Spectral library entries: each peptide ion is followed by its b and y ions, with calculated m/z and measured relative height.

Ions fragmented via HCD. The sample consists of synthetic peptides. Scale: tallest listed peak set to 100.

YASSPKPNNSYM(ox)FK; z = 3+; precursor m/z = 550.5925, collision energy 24
(147.113; 1) <y1> / (235.108; 30) <b2>
(294.181; 1) <y2> / (302.644; 1) <y4++>
(322.140; 2) <b3> / (346.160; 1) <y5++>
(403.181; 1) <y6++> / (409.172; 1) <b4>
(423.211; 1) <b8++> / (441.217; 1) <y3>
(480.233; 1) <b9++> / (506.225; 1) <b5>
(508.729; 2) <y8++> / (523.749; 1) <b10++>
(572.776; 1) <y9++> / (604.280; 2) <y4>
(605.280; 1) <b11++> / (621.303; 22) <y10++>
(634.320; 1) <b6> / (664.819; 11) <y11++>
(691.312; 3) <y5> / (708.335; 100) <y12++>
(743.853; 29) <y13++> / (805.355; 1) <y6>
(845.415; 1) <b8> / (919.398; 1) <y7>
(959.458; 1) <b9> / (1016.451; 6) <y8>
(1046.490; 1) <b10> / (1144.546; 1) <y9>
(1241.598; 1) <y10>

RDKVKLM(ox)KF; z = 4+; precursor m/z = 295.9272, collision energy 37
(166.086; 19) <y1> / (200.619; 1) <b3++>
(250.153; 7) <b4++> / (272.135; 100) <b2>
(294.181; 32) <y2> / (314.200; 4) <b5++>
(341.701; 4) <y5++> / (370.742; 2) <b6++>
(400.230; 38) <b3> / (441.217; 8) <y3>
(499.299; 9) <b4> / (554.301; 5) <y4>
(627.394; 4) <b5> / (682.396; 4) <y5>

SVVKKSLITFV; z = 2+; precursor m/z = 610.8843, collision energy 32
(118.086; 13) <y1> / (187.108; 100) <b2>
(265.155; 95) <y2> / (286.176; 20) <b3>
(366.202; 13) <y3> / (371.745; 4) <b7++>
(428.287; 4) <b8++> / (478.811; 10) <b9++>
(517.834; 11) <y9++> / (542.366; 13) <b5>
(552.345; 11) <b10++> / (629.398; 12) <b6>
(742.482; 25) <b7> / (807.497; 16) <y7>
(855.566; 43) <b8> / (935.592; 21) <y8>
(956.614; 35) <b9> / (1034.661; 19) <y9>
(1103.682; 5) <b10>

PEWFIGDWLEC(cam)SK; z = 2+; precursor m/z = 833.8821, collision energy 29
(147.113; 14) <y1> / (227.103; 75) <b2>
(234.145; 10) <y2> / (394.175; 24) <y3>
(413.182; 56) <b3> / (523.218; 21) <y4>
(560.250; 47) <b4> / (636.302; 13) <y5>
(673.334; 20) <b5> / (720.834; 8) <y11++>
(730.356; 6) <b6> / (822.381; 29) <y6>
(845.383; 9) <b7> / (937.408; 7) <y7>
(994.430; 100) <y8> / (1107.514; 63) <y9>
(1254.582; 40) <y10> / (1440.662; 36) <y11>
(1569.704; 9) <y12>

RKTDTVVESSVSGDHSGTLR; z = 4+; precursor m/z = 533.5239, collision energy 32
(175.119; 10) <y1> / (251.143; 4) <b4++>
(288.203; 3) <y2> / (301.666; 6) <b5++>
(335.685; 7) <y6++> / (351.201; 22) <b6++>
(386.251; 3) <b3> / (393.199; 4) <y7++>
(400.735; 7) <b7++> / (421.709; 11) <y8++>
(446.272; 7) <y4> / (465.225; 47) <y9++>
(477.567; 3) <y14+++> / (501.278; 21) <b4>
(514.760; 29) <y10++> / (533.304; 100) <y5>
(533.597; 5) <b15+++> / (558.276; 33) <y11++>
(601.792; 84) <y12++> / (666.313; 84) <y13++>
(670.363; 19) <y6> / (701.394; 50) <b6>
(715.847; 48) <y14++> / (731.363; 3) <b14++>
(785.390; 6) <y7> / (800.462; 9) <b7>
(842.411; 20) <y8> / (843.408; 6) <b16++>
(929.444; 46) <y9> / (1028.512; 8) <y10>
(1115.544; 5) <y11> / (1202.576; 5) <y12>

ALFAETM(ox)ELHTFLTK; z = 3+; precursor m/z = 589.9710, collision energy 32
(147.113; 37) <y1> / (185.128; 100) <b2>
(248.160; 60) <y2> / (332.197; 26) <b3>
(361.245; 25) <y3> / (373.713; 2) <y6++>
(403.234; 2) <b4> / (430.255; 3) <y7++>
(494.777; 2) <y8++> / (508.313; 22) <y4>
(568.294; 20) <y9++> / (609.361; 34) <y5>
(618.818; 68) <y10++> / (633.324; 7) <b6>
(683.340; 54) <y11++> / (718.858; 93) <y12++>
(746.420; 49) <y6> / (792.392; 73) <y13++>
(848.934; 1) <y14++> / (859.504; 21) <y7>
(988.546; 26) <y8> / (1135.582; 12) <y9>
(1159.545; 2) <b10> / (1236.629; 13) <y10>
(1365.672; 4) <y11> / (1436.709; 1) <y12>

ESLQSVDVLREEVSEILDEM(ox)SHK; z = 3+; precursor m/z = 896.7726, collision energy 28
(147.113; 5) <y1> / (217.082; 16) <b2>
(330.166; 7) <b3> / (458.225; 6) <b4>
(602.779; 5) <y10++> / (652.314; 9) <y11++>
(693.349; 9) <b12++> / (762.309; 20) <y6>
(859.407; 13) <y14++> / (875.393; 47) <y7>
(915.949; 9) <y15++> / (965.483; 24) <y16++>
(988.477; 9) <y8> / (1022.996; 49) <y17++>
(1072.531; 43) <y18++> / (1116.047; 100) <y19++>
(1180.076; 38) <y20++> / (1204.551; 19) <y10>
(1236.618; 7) <y21++>

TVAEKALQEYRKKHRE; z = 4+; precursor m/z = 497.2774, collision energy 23
(148.060; 1) <y1> / (201.123; 11) <b2>
(272.160; 1) <b3> / (285.161; 1) <y4++>
(339.530; 1) <y7+++> / (357.213; 1) <b7++>
(382.544; 1) <y8+++> / (401.203; 1) <b4>
(425.230; 1) <y9+++> / (441.220; 1) <y3>
(462.925; 1) <y10+++> / (486.604; 1) <y11+++>
(508.791; 1) <y7++> / (515.963; 1) <b13+++>
(529.298; 2) <b5> / (529.302; 2) <y12+++>
(572.316; 3) <y13+++> / (573.312; 1) <y8++>
(595.995; 100) <y14+++> / (629.018; 4) <y15+++>
(637.342; 1) <y9++> / (693.884; 1) <y10++>
(729.402; 1) <y11++> / (793.450; 1) <y12++>

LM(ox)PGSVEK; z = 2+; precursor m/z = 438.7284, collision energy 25
(147.113; 1) <y1> / (261.127; 26) <b2>
(276.155; 1) <y2> / (308.669; 3) <y6++>
(375.224; 1) <y3> / (382.186; 5) <y7++>
(462.256; 1) <y4> / (519.277; 1) <y5>
(601.301; 1) <b6> / (616.330; 100) <y6>
(730.344; 1) <b7> / (763.365; 2) <y7>

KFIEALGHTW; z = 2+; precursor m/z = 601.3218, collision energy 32
(205.097; 83) <y1> / (276.171; 28) <b2>
(306.145; 100) <y2> / (389.255; 24) <b3>
(443.204; 28) <y3> / (448.753; 39) <b8++>
(499.277; 36) <b9++> / (500.225; 26) <y4>
(518.297; 6) <b4> / (589.334; 10) <b5>
(613.309; 21) <y5> / (684.346; 29) <y6>
(702.419; 10) <b6> / (759.440; 38) <b7>
(813.389; 42) <y7> / (896.499; 34) <b8>
(926.473; 60) <y8> / (997.547; 10) <b9>
(1073.542; 37) <y9>